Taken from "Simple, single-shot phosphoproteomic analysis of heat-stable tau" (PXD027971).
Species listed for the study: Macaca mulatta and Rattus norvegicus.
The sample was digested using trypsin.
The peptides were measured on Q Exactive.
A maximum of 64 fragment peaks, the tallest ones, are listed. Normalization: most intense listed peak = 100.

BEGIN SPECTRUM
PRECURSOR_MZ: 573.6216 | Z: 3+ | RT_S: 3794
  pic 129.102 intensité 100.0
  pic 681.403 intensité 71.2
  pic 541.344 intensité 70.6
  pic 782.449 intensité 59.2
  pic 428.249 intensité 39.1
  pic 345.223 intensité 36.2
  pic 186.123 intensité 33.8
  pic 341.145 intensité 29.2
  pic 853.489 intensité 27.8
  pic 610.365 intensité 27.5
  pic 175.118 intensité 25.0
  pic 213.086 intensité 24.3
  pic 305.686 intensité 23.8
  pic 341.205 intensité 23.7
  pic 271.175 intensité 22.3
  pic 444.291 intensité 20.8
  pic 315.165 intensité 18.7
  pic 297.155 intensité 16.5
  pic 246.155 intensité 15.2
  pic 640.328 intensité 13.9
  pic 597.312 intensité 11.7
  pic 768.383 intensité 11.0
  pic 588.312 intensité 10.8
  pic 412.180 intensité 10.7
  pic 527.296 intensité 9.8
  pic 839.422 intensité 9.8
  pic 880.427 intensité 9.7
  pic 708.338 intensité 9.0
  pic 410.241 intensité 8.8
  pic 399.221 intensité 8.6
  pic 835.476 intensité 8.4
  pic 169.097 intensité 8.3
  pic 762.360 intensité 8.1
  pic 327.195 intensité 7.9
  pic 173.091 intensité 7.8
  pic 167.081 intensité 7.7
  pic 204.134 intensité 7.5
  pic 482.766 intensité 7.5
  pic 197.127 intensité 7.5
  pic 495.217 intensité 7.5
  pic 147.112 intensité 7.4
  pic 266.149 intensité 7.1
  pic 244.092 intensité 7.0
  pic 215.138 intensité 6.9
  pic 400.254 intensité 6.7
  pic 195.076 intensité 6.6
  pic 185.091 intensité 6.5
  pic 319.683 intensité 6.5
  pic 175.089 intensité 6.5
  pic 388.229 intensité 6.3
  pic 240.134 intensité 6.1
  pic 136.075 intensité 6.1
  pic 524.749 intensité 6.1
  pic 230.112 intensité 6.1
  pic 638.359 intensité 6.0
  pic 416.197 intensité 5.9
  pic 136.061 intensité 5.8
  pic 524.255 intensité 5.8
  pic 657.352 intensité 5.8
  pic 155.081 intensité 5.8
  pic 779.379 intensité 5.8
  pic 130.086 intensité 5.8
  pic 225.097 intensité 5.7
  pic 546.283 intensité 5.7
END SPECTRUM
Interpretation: GKELPDQATAS[Phospho]PVVAR
Confidence: 99%
Chemical formula: C70H120N21O27P
Calculated mass: 1717.8400 Da
Precursor mass error: +1.7 ppm
Matched intensity: 71%
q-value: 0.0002
From protein: WD repeat-containing protein 44 (WDR44, H9ZAC9)
Taxon: Macaca mulatta
Precursor neutral mass: 1717.843 Da
Order taken from the database: G1-K2, P5-D6
Interpreted peaks:
- 681.403: y7-H3PO4
- 541.344: y5
- 782.449: y8-H3PO4
- 428.249: b4
- 345.223: y3
- 186.123: b2
- 341.145: int. PDQ
- 853.489: y9-H3PO4
- 610.365: y6-H3PO4
- 175.118: y1
- 213.086: int. PD
- 305.686: y6-H3PO4^2
- 341.205: y7-H3PO4^2
- 271.175: y5^2
- 444.291: y4
- 315.165: b3
- 297.155: b3-H2O
- 246.155: y2
- 640.328: b6
- 597.312: y12-H3PO4^2
- 768.383: b7
- 412.180: int. PDQA
- 839.422: b8
- 880.427: y8
- 708.338: y6
- 410.241: b4-H2O
- 169.097: b2-NH3
- 173.091: int. AT
- 197.127: int. PV
- 244.092: int. DQ
- 400.254: a4
- 185.091: int. PD-CO
- 155.081: int. AT-H2O
- 779.379: y7